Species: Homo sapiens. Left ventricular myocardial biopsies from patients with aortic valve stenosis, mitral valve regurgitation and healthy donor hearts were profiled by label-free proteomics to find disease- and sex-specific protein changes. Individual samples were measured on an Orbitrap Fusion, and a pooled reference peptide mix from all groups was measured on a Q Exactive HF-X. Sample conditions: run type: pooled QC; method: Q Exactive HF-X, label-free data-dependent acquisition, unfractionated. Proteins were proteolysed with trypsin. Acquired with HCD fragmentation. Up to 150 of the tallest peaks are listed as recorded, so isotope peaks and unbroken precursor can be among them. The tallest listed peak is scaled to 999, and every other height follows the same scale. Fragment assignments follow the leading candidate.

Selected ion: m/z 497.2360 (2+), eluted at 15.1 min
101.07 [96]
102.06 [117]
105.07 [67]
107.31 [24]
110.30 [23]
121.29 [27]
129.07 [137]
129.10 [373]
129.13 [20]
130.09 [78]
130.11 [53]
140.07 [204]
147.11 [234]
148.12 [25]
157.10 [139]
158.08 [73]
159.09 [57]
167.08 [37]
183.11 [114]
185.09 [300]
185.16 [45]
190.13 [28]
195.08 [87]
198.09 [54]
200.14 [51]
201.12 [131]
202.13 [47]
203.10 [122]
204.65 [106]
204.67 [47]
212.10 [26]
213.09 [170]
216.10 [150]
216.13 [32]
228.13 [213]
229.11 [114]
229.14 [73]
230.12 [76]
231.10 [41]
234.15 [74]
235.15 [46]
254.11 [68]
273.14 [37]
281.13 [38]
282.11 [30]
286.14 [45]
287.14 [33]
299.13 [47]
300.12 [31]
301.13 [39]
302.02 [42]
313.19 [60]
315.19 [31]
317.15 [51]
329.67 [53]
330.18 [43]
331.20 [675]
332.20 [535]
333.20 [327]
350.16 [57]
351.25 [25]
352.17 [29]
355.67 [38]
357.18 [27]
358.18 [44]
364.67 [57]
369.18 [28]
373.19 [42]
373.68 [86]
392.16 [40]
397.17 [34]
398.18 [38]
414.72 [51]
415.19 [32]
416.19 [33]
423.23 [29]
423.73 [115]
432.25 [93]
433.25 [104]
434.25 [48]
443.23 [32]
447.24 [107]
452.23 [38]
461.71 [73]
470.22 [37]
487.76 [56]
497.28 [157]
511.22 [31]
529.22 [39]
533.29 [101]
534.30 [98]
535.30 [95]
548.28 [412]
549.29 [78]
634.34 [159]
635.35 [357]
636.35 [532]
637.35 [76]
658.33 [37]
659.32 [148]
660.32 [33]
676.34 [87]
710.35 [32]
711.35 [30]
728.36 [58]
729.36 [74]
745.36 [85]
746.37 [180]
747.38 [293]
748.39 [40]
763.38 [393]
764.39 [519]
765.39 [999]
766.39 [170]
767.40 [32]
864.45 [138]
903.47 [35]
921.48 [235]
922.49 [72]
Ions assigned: 147.11 -> y1; 333.20 -> y2; 447.24 -> y3; 548.28 -> y4; 676.34 -> y5; 763.38 -> y6; 231.10 -> b2; 129.10 -> y1-H2O; 130.09 -> y1-NH3; 658.33 -> y5-H2O; 659.32 -> y5-NH3; 329.67 -> y5-H2O^2+; 745.36 -> y6-H2O; 373.19 -> y6-H2O^2+; 373.68 -> y6-NH3^2+; 213.09 -> b2-H2O; 300.12 -> b3-H2O; 529.22 -> b5-H2O; 102.06 -> a1; 203.10 -> a2; 299.13 -> int(TSQ-H2O); 317.15 -> int(TSQ); 101.07 -> Q immonium; 159.09 -> W immonium; 130.11 -> y1-H2O iso1; 148.12 -> y1 iso1; 549.29 -> y4 iso1
Putative IDs:
1. ETSQTNWK	very high
Modified residues: none
Precursor error: +1.1 ppm
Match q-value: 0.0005
Source protein: Titin (TTN, Q8WZ42)
Organism: Homo sapiens
Observed mass: 992.457 Da
Residues the ladder does not order: E1-T2
Likely interfering peptide: AGVETTTPSK/2 at m/z 495.76, with 129.07 -> b2; 228.13 -> b3; 234.15 -> y2; 331.20 -> y3; 357.18 -> b4; 432.25 -> y4; 533.29 -> y5; 634.34 -> y6; 660.32 -> b7